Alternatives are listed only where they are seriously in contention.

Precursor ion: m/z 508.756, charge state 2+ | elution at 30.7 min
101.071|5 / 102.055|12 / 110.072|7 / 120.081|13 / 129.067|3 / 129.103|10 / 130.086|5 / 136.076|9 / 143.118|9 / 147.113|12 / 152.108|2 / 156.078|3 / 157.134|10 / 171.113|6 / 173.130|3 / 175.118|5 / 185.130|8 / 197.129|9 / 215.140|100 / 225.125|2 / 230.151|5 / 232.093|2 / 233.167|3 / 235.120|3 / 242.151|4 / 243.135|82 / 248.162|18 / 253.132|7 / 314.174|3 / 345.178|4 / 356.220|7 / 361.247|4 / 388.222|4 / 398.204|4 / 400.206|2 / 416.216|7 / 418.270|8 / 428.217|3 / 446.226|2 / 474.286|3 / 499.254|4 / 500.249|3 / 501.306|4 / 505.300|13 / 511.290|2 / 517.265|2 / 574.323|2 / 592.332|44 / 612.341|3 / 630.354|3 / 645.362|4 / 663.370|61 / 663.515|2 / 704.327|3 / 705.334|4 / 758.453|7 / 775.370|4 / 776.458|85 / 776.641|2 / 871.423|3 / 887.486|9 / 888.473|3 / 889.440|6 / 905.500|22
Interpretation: SLASGTESHK [high, 90%]
Mods: none; Monoisotopic mass: 1015.4934 Da; Explained intensity: 11%; Bond coverage: 3 of 9; Protein's organism: Saccharomyces cerevisiae
Interpreted peaks: E immonium at 102.055 | H immonium at 110.072 | y1-H2O at 129.103 | y1-NH3 at 130.086 | y1 at 147.113 | a2 at 173.130 | a5 at 388.222 | b5-H2O at 398.204 | b5 at 416.216 | b6-H2O at 499.254 | y4 at 500.249 | b6 at 517.265

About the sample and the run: The sample derives from Saccharomyces cerevisiae. Recorded for this sample: material: mitochondria; genotype: fmp40 deletion; method: Orbitrap Exploris 480, DDA positive mode. Digestion protease: trypsin. The spectra were recorded with HCD fragmentation.